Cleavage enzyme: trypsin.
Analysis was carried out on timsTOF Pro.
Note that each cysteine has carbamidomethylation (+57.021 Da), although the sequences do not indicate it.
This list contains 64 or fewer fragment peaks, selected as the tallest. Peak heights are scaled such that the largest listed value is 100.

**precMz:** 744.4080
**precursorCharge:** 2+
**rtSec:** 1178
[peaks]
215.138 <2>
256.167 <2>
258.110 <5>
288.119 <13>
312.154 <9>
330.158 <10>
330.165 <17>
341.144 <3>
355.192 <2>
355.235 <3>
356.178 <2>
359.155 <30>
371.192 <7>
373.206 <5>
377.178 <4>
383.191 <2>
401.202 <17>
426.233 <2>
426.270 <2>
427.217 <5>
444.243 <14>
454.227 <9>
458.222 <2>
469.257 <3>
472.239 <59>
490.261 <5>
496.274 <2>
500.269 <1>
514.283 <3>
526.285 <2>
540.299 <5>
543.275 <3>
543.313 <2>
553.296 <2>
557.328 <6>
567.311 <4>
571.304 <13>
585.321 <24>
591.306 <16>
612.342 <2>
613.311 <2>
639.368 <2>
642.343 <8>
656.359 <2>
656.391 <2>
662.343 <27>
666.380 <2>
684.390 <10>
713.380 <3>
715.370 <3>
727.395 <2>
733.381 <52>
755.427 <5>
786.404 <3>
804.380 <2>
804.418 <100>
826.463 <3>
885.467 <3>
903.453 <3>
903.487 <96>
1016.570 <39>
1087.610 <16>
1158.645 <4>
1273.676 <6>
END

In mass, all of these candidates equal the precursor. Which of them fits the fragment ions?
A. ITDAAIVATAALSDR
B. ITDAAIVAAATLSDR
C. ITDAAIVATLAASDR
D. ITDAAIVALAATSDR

B

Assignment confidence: firm
Peak identities: b2 = 215.138, int. AAI = 256.167, int. DAA = 258.110, int. TDA = 288.119, b3-H2O = 312.154, b3 = 330.165, int. AAIV = 355.235, int. TDAA = 359.155, int. DAAI = 371.192, a4 = 373.206, y3 = 377.178, b4-H2O = 383.191, b4 = 401.202, a5 = 444.243, b5-H2O = 454.227, b5 = 472.239, y4 = 490.261, a6 = 557.328, b6-H2O = 567.311, b6 = 585.321, y5 = 591.306, a7 = 656.391, y6 = 662.343, b7-H2O = 666.380, b7 = 684.390, y7-H2O = 715.370, y7 = 733.381, b8 = 755.427, y8-H2O = 786.404, y8 = 804.418, b9 = 826.463, y9 = 903.487, y10 = 1016.570, y11 = 1087.610, y12 = 1158.645, y13 = 1273.676